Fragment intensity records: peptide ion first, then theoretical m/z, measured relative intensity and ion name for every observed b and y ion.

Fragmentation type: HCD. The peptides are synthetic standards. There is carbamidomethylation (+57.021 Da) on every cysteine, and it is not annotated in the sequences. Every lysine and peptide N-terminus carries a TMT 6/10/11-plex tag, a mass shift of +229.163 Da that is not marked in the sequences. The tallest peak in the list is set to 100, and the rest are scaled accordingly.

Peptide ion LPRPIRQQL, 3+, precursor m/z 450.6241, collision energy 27
132.102 [11] [y1]
298.708 [100] [b3^2+]
343.254 [32] [b1]
377.732 [9] [y6^2+]
403.776 [13] [b5^2+]
481.827 [15] [b6^2+]
504.309 [13] [y8^2+]
544.320 [5] [y4]
545.856 [26] [b7^2+]
754.457 [48] [y6]

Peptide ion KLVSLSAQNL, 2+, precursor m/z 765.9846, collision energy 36
132.102 [5] [y1]
246.145 [13] [y2]
374.203 [4] [y3]
500.352 [48] [b5^2+]
543.868 [100] [b6^2+]
579.387 [55] [b7^2+]
587.428 [20] [b1]
643.416 [75] [b8^2+]
799.581 [20] [b3]
886.613 [18] [b4]
999.697 [14] [b5]
1086.729 [18] [b6]
1157.766 [15] [b7]
1285.824 [6] [b8]

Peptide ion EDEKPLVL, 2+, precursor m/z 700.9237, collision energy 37
231.170 [11] [y2]
344.254 [4] [y3]
359.213 [17] [b1]
441.307 [6] [y4]
474.240 [55] [b2]
480.774 [49] [b4^2+]
529.300 [18] [b5^2+]
585.842 [100] [b6^2+]
603.282 [23] [b3]
635.376 [75] [b7^2+]
798.565 [11] [y5]
927.608 [11] [y6]
960.540 [6] [b4]
1042.635 [6] [y7]

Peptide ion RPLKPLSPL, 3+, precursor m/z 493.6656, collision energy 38
132.102 [1] [y1]
193.639 [7] [b1^2+]
229.155 [100] [y2]
316.187 [15] [y3]
386.271 [12] [b1]
477.337 [27] [b4^2+]
483.324 [2] [b2]
525.863 [8] [b5^2+]
526.324 [4] [y5]
547.363 [7] [y8^2+]
582.405 [27] [b6^2+]
596.408 [6] [b3]
625.921 [40] [b7^2+]
1093.718 [5] [y8]

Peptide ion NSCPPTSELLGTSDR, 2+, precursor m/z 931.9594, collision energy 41
175.119 [100] [y1]
290.146 [3] [y2]
344.213 [71] [b1]
377.178 [4] [y3]
431.245 [59] [b2]
478.226 [13] [y4]
535.247 [27] [y5]
591.276 [100] [b3]
636.825 [14] [y12^2+]
648.331 [14] [y6]
688.329 [11] [b4]
761.415 [35] [y7]
886.429 [15] [b6]
977.490 [17] [y9]
1078.537 [12] [y10]
1102.504 [32] [b8]
1175.590 [27] [y11]
1215.588 [12] [b9]
1272.643 [79] [y12]
1432.674 [5] [y13]
1519.706 [17] [y14]
1688.800 [5] [b14]